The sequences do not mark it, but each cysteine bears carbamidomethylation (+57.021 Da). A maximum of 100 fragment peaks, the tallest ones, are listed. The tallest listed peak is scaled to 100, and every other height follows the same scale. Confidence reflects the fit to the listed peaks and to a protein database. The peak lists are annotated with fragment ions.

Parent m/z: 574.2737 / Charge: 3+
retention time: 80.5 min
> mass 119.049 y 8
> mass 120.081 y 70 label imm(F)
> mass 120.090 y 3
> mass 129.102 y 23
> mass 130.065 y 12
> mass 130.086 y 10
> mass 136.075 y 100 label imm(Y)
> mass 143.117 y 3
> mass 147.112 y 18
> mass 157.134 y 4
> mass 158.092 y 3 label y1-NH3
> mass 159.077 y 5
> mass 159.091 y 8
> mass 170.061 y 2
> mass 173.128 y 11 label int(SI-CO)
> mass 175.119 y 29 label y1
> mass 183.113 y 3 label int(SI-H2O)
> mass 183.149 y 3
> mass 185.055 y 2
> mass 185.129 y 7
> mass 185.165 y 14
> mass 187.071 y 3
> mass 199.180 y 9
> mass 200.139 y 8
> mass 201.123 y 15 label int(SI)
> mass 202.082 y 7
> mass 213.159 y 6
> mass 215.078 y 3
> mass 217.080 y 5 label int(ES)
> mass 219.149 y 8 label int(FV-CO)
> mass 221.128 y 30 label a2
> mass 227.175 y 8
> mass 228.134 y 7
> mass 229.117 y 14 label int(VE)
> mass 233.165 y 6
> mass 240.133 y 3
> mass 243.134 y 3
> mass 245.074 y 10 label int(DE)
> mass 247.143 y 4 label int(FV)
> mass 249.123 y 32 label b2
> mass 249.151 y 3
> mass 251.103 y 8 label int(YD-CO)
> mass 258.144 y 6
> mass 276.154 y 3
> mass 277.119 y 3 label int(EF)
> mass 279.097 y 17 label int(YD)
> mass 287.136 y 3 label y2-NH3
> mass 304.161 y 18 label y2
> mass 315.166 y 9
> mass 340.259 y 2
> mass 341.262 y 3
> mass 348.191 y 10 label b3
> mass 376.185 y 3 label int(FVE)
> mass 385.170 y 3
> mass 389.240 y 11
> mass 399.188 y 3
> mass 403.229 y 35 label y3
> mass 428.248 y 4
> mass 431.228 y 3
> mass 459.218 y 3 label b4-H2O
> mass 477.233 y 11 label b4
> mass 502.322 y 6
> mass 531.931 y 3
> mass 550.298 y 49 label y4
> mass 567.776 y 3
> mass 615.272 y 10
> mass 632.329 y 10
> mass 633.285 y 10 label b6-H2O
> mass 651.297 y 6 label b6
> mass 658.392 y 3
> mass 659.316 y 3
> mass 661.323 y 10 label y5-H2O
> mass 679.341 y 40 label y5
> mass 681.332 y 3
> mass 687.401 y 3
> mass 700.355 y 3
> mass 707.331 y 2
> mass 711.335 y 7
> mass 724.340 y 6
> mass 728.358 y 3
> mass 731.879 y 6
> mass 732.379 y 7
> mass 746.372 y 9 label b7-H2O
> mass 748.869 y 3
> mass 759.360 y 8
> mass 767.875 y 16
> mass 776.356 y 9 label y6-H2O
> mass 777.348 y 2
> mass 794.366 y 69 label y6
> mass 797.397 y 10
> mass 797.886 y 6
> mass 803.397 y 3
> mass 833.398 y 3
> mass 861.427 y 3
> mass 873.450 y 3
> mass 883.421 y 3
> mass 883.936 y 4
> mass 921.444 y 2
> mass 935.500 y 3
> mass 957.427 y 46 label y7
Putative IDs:
1. TFVESSIYDEFVER (0.99)
Chemical formula: C78H113N17O27 | Mass error: +0.1 ppm | Share of listed intensity explained: 65% | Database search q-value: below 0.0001 | Organism: Nasonia vitripennis | Precursor neutral mass: 1719.799 Da

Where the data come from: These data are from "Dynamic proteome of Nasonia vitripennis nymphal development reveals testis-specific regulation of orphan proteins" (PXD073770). The sample originates from Nasonia vitripennis. The digest was prepared with trypsin. Mass spectrometer: Q Exactive HF.